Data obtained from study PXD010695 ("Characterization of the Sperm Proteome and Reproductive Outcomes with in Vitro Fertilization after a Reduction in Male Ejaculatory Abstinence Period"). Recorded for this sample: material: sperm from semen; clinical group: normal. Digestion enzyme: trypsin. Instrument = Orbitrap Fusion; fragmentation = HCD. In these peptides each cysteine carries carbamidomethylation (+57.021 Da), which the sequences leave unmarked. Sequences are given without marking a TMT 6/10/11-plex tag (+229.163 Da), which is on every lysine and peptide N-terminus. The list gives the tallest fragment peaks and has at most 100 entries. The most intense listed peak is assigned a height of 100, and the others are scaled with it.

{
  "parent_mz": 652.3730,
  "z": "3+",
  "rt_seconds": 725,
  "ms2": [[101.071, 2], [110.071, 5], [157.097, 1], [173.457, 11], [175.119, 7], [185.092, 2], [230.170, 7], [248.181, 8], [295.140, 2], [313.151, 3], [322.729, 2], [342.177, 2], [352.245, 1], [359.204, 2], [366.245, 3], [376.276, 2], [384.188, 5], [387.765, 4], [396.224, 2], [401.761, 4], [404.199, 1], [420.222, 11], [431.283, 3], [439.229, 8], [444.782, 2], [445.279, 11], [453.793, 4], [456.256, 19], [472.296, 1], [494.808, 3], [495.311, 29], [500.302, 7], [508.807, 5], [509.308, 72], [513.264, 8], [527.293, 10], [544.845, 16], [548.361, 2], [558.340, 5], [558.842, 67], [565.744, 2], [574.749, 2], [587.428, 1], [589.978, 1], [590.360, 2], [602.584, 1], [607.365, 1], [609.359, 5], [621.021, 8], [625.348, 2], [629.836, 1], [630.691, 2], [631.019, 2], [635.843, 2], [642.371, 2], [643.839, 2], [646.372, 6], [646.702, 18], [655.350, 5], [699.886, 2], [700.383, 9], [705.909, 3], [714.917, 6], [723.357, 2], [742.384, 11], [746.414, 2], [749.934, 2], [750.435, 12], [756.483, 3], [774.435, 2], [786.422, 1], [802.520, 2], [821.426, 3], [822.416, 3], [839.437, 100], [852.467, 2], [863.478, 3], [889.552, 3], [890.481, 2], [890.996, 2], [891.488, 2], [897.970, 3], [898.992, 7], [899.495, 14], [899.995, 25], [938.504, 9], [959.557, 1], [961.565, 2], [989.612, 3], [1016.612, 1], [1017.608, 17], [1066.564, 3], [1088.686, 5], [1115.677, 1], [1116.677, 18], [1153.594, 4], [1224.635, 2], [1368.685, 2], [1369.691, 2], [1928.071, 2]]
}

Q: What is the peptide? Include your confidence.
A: KGSASQVPSQAPPSR [very strong, 99%]

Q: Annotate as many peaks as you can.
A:
m/z 175.119: y(1)
m/z 359.204: y(3)
m/z 456.256: y(4)
m/z 527.293: y(5)
m/z 655.350: y(6)
m/z 742.384: y(7)
m/z 839.437: y(8)
m/z 420.222: y(8)^2
m/z 938.504: y(9)
m/z 1066.564: y(10)
m/z 1153.594: y(11)
m/z 1224.635: y(12)
m/z 1368.685: y(14)
m/z 587.428: b(1)
m/z 322.729: b(2)^2
m/z 366.245: b(3)^2
m/z 802.520: b(4)
m/z 401.761: b(4)^2
m/z 889.552: b(5)
m/z 445.279: b(5)^2
m/z 1017.608: b(6)
m/z 509.308: b(6)^2
m/z 1116.677: b(7)
m/z 558.842: b(7)^2
m/z 607.365: b(8)^2
m/z 714.917: b(10)^2
m/z 750.435: b(11)^2
m/z 890.996: b(14)^2
m/z 342.177: y(3)-NH3
m/z 439.229: y(4)-NH3
m/z 821.426: y(8)-H2O
m/z 822.416: y(8)-NH3
m/z 500.302: b(6)-H2O^2
m/z 642.371: b(9)-NH3^2
m/z 705.909: b(10)-H2O^2
m/z 989.612: a(6)
m/z 1088.686: a(7)
m/z 646.372: parent-H2O^3
m/z 646.702: parent-NH3^3
m/z 157.097: int. PS-CO
m/z 185.092: int. PS
m/z 295.140: int. PSQ-H2O
m/z 313.151: int. PSQ
m/z 384.188: int. PSQA
m/z 101.071: immonium Q
m/z 230.170: tag ion
m/z 1369.691: y(14) isotope

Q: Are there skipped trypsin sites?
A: 1 missed, following K1.